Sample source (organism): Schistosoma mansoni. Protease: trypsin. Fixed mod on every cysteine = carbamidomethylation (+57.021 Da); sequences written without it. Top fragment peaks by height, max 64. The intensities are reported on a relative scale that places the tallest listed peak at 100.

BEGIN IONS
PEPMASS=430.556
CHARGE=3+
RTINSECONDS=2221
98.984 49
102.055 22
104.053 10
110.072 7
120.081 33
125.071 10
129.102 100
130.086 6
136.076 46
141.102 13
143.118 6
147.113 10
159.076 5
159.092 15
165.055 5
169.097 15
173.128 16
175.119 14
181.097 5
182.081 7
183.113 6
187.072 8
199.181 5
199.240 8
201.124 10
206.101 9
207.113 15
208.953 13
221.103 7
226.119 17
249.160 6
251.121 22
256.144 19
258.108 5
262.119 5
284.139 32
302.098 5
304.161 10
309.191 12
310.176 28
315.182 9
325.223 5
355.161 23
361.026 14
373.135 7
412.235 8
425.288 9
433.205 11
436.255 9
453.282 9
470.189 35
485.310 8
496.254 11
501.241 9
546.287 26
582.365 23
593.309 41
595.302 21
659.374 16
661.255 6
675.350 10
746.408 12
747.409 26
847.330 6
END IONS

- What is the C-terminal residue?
  Tyrosine (Y)

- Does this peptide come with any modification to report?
  No, nothing to report.

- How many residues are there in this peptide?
  The peptide has 11 residues.

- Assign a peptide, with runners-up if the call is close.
  KVPAGEDPWKY
Est. probability: 99%
Lower-ranked matches: none close

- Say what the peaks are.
  102.055 -> Imm-E; 136.076 -> Imm-Y; 159.092 -> Imm-W; 182.081 -> y1; 310.176 -> y2; 325.223 -> b3; 425.288 -> a5; 436.255 -> b5-NH3; 453.282 -> b5; 496.254 -> y3; 593.309 -> y4
Apparently also in the isolation window: LSIIEER [z=2] - 175.119 -> y1; 201.124 -> b2; 304.161 -> y2; 433.205 -> y3; 546.287 -> y4; 659.374 -> y5; 746.408 -> y6